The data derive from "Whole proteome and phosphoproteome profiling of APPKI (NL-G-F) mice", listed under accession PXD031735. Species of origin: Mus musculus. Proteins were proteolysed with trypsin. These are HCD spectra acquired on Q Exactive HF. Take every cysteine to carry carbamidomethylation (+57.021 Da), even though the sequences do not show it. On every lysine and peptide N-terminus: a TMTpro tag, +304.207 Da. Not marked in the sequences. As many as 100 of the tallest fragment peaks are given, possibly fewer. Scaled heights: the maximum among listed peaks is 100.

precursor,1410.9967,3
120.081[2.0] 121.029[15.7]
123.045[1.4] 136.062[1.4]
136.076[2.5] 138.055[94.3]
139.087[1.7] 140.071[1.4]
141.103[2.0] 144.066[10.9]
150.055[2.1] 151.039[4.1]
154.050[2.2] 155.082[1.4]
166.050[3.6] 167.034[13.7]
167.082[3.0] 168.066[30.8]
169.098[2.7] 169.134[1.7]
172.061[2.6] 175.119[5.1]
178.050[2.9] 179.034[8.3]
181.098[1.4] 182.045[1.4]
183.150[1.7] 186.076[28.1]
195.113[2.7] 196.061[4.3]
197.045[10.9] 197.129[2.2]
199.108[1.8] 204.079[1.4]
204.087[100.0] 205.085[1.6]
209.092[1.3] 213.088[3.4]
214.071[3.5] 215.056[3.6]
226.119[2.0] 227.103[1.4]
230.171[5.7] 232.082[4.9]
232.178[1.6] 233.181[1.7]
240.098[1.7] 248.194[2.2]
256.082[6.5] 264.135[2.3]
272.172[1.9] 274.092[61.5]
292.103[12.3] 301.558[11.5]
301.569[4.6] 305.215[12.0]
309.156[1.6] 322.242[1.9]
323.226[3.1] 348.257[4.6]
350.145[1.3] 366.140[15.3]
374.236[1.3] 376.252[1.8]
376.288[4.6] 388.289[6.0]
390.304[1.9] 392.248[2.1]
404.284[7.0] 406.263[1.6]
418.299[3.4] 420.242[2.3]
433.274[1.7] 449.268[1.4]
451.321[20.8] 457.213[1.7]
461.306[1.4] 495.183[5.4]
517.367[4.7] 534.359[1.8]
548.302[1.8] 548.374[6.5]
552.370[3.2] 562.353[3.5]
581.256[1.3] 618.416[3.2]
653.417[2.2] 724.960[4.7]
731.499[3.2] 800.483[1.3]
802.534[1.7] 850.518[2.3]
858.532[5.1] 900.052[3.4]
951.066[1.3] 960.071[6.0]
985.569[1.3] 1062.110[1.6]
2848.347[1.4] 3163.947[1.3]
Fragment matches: imm(F) 120.08 | HexNAc fragment oxonium 138.06 | HexNAc fragment oxonium 144.07 | HexNAc-2H2O oxonium 168.07 | HexNAc-H2O oxonium 186.08 | HexNAc oxonium 204.09 | cleaved tag 305.22 | HexHexNAc oxonium 366.14 | a1 376.29 | b1 404.28 | y1 451.32 | b2 517.37 | y2-H2O 534.36 | y2 552.37 | b3 618.42 | y3 653.42 | b4 731.50 | y4 800.48 | b5 802.53 | Y0++ 858.53 | Y1++ 960.07 | y6 985.57
Peptide matches: {"VLTLANFTTK carrying about 2515 Da of N-glycan of unsettled composition": "90%"}
Measured neutral mass: 4229.968 Da